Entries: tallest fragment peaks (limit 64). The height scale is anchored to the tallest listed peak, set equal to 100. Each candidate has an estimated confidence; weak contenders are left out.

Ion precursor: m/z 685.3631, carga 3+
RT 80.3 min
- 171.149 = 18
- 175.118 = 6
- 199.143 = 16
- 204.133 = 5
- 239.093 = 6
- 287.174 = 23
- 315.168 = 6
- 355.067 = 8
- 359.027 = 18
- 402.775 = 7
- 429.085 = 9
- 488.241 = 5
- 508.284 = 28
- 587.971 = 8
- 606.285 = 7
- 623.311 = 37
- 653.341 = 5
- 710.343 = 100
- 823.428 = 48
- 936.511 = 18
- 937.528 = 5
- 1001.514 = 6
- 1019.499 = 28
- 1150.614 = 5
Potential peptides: {"VVEGFGTTIDVILSN(+0.98)GYLR": "very high"}
Mods: deamidation on N15
Molecular formula: C93H148N22O30
Theoretical neutral mass: 2053.0732 Da
Matched intensity: 74%
Backbone bonds with an ion: 9 of 18
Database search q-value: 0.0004
Measured neutral mass: 2053.067 Da
Order not fixed by the main ion series: E3-I9, G16-L18
Assigned peaks:
a2	171.149
y1	175.118
b2	199.143
y4	508.284
y5-17	606.285
y5	623.311
y6	710.343
y7	823.428
y8	936.511
b10	1019.499
y10	1150.614

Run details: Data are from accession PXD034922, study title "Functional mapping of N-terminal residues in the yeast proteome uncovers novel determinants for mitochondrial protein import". Sample: Saccharomyces cerevisiae. Experimental condition: strain: BY4741; material: cells; genotype: ARD1-protein A tagged; treatment: bait Ard1p (NatA); extract: IgG affinity purification of translating ribosomes (sel-TRAP). Digest: trypsin. MS2 spectra: HCD, acquired on Q Exactive.